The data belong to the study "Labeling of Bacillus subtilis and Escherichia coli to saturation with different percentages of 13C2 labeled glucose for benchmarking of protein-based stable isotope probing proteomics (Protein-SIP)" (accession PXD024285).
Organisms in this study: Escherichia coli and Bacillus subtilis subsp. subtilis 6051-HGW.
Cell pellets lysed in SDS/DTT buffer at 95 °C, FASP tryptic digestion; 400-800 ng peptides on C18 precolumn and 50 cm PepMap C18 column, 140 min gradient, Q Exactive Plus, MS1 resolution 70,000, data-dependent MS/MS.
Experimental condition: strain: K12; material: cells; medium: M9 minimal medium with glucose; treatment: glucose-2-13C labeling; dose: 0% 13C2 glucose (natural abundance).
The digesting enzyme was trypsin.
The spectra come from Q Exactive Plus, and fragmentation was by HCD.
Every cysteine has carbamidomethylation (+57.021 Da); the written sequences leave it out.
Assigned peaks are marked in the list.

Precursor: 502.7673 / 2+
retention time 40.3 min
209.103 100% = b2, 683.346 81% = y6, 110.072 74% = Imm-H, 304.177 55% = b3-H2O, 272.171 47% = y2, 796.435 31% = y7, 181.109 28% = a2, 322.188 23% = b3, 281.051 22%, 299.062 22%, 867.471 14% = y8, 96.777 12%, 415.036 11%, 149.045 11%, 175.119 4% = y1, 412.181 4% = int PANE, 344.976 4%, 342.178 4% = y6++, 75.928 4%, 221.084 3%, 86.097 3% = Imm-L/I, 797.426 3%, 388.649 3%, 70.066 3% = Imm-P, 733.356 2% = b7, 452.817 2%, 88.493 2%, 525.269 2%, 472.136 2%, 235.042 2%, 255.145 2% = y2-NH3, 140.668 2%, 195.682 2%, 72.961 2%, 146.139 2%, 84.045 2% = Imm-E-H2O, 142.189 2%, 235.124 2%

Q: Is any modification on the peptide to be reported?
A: No modifications to list.

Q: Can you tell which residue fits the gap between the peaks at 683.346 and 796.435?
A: With a residue mass of 113.084, leucine or isoleucine (L/I) matches the gap of 113.089.

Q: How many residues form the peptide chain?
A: 9 residues.

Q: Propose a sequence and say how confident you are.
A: HALPANEPR (99%)

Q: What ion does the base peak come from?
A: m/z 209.103: b2, the first 2 residues (HA), charge 1+.